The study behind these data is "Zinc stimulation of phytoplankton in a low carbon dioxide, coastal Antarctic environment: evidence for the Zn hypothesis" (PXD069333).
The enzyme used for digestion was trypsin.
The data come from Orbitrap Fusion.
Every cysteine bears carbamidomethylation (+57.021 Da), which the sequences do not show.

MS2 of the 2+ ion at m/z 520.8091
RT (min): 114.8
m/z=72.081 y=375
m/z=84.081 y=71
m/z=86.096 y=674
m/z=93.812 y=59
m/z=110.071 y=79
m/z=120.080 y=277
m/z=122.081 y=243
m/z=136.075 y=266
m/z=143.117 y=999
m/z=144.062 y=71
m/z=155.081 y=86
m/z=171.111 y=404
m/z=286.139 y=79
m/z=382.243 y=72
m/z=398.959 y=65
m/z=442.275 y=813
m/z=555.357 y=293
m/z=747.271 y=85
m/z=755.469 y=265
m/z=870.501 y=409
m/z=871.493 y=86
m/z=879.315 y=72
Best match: AVDSLIPIGR (prob. 90%)
PTMs: none
Monoisotopic mass: 1039.6026 Da
Precursor error: +1.0 ppm
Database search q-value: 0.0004
Stretches of unproven order: A1-V2, S4-L5, P7-R10
Marked peaks: 143.117 -> a2, 442.275 -> y4, 86.096 -> imm L/I, 870.501 -> y8, 171.111 -> b2, 72.081 -> imm V, 555.357 -> y5, 755.469 -> y7, 286.139 -> b3